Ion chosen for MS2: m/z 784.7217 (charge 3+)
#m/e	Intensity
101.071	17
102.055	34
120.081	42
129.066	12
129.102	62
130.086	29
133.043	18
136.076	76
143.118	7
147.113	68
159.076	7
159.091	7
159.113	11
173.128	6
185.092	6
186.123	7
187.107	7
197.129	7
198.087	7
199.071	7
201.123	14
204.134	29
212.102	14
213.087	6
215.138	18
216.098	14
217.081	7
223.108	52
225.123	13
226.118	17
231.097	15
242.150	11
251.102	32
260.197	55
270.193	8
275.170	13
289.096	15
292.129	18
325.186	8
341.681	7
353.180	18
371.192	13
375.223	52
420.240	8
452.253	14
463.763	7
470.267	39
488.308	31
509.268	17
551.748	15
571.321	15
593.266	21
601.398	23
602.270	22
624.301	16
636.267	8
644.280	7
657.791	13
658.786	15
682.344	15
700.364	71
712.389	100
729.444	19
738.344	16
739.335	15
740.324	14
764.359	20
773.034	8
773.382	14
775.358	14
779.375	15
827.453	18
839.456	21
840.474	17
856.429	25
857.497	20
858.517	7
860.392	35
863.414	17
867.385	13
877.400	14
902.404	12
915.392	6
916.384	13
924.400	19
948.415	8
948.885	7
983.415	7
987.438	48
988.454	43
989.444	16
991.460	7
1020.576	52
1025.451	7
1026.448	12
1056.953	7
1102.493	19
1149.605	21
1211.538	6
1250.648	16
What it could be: {"IRAETEC(+57.02)QNTEYQQLLDIK": "99%"}
Modifications: carbamidomethylation on C7
Chemical formula: C99H162N28O36S
Calculated monoisotopic mass: 2351.1427 Da
Precursor mass error: +0.2 ppm
Explained intensity: 54%
Cleavages seen: 16 of 18
Fragment annotation: 147.113 (y1) | 260.197 (y2) | 375.223 (y3) | 488.308 (y4) | 601.398 (y5) | 729.444 (y6) | 857.497 (y7) | 1020.576 (y8) | 1149.605 (y9) | 1250.648 (y10) | 270.193 (b2) | 470.267 (b4) | 571.321 (b5) | 700.364 (b6) | 860.392 (b7) | 988.454 (b8) | 1102.493 (b9) | 551.748 (b9^2) | 602.270 (b10^2) | 129.102 (y1-H2O) | 130.086 (y1-NH3) | 840.474 (y7-NH3) | 452.253 (b4-H2O) | 682.344 (b6-H2O) | 341.681 (b6-H2O^2) | 593.266 (b10-H2O^2) | 657.791 (b11-H2O^2) | 739.335 (b12-H2O^2) | 867.385 (b14-H2O^2) | 924.400 (b15-NH3^2) | 198.087 (int(NT-H2O)) | 213.087 (int(ET-H2O)) | 216.098 (int(NT)) | 231.097 (int(ET)) | 242.150 (int(QL)) | 289.096 (int(C(+57.02)Q)) | 292.129 (int(YQ)) | 101.071 (imm(Q)) | 102.055 (imm(E)) | 133.043 (imm(C(cam))) | 136.076 (imm(Y))

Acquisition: In terms of species, the sample is from Homo sapiens. Recorded for this sample: material: colorectal tissue, microdissected cells (FFPE); clinical group: cancer. Fragmentation | HCD.